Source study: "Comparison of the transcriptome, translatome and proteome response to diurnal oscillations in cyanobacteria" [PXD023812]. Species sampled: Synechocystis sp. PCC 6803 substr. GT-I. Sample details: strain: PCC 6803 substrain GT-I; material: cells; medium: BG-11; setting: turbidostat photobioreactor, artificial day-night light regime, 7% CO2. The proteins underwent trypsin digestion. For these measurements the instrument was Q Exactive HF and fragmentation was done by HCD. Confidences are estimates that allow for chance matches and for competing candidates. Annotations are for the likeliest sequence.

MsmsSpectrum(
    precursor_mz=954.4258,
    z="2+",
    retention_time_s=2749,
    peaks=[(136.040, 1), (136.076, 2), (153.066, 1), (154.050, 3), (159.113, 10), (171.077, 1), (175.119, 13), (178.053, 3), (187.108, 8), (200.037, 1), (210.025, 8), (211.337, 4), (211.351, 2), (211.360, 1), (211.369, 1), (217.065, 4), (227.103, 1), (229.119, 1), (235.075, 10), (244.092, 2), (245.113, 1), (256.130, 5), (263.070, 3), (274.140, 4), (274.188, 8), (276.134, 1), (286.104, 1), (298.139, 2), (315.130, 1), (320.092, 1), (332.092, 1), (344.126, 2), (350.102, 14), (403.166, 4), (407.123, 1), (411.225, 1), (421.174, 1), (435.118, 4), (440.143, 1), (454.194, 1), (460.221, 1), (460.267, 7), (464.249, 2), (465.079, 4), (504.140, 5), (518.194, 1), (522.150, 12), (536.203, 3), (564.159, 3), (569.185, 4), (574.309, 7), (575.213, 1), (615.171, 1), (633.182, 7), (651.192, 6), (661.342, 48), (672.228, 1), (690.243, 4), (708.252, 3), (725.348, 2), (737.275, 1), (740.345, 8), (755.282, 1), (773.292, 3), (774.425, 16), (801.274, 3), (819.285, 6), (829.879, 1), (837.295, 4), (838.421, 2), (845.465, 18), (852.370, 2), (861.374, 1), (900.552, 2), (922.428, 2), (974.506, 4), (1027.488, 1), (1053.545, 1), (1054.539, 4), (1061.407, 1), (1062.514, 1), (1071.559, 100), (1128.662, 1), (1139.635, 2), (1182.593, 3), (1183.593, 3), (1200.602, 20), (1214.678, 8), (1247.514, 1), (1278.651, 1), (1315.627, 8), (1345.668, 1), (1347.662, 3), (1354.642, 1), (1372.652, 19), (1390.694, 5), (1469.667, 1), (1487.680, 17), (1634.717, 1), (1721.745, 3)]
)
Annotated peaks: 175.119 y1, 274.188 y2, 460.267 y3, 574.309 y4, 661.342 y5, 774.425 y6, 845.465 y7, 974.506 y8, 1071.559 y9, 1200.602 y10, 1315.627 y11, 1372.652 y12, 1487.680 y13, 1634.717 y14, 1721.745 y15, 861.374 y15^2, 187.108 b2, 274.140 b3, 421.174 b4, 536.203 b5, 708.252 b7, 837.295 b8, 1247.514 b12, 1053.545 y9-18, 1054.539 y9-17, 1182.593 y10-18, 1354.642 y12-18, 1469.667 y13-18, 852.370 y15-18^2, 256.130 b3-18, 403.166 b4-18, 518.194 b5-18, 575.213 b6-18, 690.243 b7-18, 773.292 b8-64, 819.285 b8-18, 159.113 a2, 922.428 parent-64^2, 217.065 internal-SM(+15.99)-18, 227.103 internal-EP, 235.075 internal-SM(+15.99), 263.070 internal-M(+15.99)D, 298.139 internal-PEA, 320.092 internal-M(+15.99)DG, 332.092 internal-SM(+15.99)D-18, 350.102 internal-SM(+15.99)D, 407.123 internal-SM(+15.99)DG, 411.225 internal-PEAI, 435.118 internal-M(+15.99)DGD, 1183.593 y10-18 13C
Best hit: SVSM(+15.99)DGDEPEAISNWVR (secure, 99%)
Elemental formula: C79H122N22O31S
Calculated mass: 1906.8367 Da
Bonds covered: 15 of 16
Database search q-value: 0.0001
Taxon: Synechocystis sp.
Neutral mass: 1906.837 Da
Order taken from the database: S1-V2